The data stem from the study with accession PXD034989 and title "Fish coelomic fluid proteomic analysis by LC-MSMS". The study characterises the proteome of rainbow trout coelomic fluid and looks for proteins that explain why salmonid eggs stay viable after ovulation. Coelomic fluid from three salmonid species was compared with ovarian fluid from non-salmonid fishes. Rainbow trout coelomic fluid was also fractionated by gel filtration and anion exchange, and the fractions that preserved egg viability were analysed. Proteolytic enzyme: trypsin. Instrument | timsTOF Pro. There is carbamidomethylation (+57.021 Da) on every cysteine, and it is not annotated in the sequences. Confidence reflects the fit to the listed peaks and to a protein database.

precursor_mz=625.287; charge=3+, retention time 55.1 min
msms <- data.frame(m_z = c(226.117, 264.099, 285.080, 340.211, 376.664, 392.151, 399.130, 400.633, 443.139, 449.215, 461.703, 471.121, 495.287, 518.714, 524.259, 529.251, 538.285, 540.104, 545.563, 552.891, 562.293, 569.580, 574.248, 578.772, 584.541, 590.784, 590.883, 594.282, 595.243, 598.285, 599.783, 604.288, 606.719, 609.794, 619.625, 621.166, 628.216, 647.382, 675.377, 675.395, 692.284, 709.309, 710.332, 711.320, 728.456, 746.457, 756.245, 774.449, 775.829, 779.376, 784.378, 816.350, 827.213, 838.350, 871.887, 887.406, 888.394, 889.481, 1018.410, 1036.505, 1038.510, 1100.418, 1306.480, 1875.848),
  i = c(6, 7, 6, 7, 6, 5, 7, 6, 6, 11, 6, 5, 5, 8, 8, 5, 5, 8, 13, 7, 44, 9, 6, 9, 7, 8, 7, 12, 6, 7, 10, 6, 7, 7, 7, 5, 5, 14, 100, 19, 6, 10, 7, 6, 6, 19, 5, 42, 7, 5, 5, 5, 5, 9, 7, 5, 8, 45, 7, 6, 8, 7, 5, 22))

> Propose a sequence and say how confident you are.
  RYELLVDM[Oxidation]EDFEGNK [0.99]

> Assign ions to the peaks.
449.215 → b(3)
562.293 → b(4)
594.282 → y(5)
647.382 → a(5)
675.377 → b(5)
692.284 → y(6)-NH3
709.309 → y(6)
774.449 → b(6)
838.350 → y(7)
889.481 → b(7)
1036.505 → b(8)
1100.418 → y(9)

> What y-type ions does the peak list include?
y5, y6, y7 and y9.

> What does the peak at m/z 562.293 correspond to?
The m/z 562.293 peak is b(4), meaning the first 4 residues (RYEL), charge 1+.

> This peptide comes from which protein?
Microfibril associated protein 4 (LOC116065589, A0A8C9XBN7, Sander lucioperca), residues 118 to 132 (shared; other genes: 10).